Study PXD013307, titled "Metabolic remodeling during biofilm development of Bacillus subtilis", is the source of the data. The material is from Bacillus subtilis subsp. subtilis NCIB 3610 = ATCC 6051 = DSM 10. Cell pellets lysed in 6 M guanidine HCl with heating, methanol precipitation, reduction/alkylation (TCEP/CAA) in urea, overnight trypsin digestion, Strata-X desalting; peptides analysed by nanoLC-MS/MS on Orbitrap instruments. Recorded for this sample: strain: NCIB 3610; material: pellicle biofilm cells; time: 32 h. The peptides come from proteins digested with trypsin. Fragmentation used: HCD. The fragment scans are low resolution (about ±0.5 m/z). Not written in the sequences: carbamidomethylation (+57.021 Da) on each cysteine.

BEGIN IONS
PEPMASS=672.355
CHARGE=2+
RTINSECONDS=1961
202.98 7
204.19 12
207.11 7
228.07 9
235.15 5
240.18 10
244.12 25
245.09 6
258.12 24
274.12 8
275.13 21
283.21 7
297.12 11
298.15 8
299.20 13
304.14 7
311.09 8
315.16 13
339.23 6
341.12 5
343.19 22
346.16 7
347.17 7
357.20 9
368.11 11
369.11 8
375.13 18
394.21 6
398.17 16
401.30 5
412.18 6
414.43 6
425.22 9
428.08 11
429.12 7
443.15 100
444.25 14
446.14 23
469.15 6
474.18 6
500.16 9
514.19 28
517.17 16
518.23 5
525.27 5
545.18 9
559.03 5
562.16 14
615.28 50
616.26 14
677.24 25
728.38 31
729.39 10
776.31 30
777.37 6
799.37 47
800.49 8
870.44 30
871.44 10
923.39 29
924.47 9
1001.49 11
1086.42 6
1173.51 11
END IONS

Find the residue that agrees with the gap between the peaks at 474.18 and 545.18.
The spacing of 71.00 matches alanine (A), whose residue mass is 71.04.

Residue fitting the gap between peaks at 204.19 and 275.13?
A difference of 70.94 is observed; it matches alanine (A), residue mass 71.04.

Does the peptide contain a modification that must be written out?
No modification to report.

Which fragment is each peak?
y2 (204.19), b3 (228.07), y3-17 (258.12), y3 (275.13), a4 (315.16), b4 (343.19), y4 (346.16), y5-18 (425.22), y5 (443.15), y5 isotope (444.25), a5 (446.14), b5 (474.18), y6 (514.19), a6 (517.17), b6 (545.18), y7 (615.28), b7 (616.26), y8 (728.38), y9 (799.37), y9 isotope (800.49), y10 (870.44), y10 isotope (871.44), y11 (1001.49), y13 (1173.51)

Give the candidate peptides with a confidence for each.
VAGDMAAITAPAAGK 99%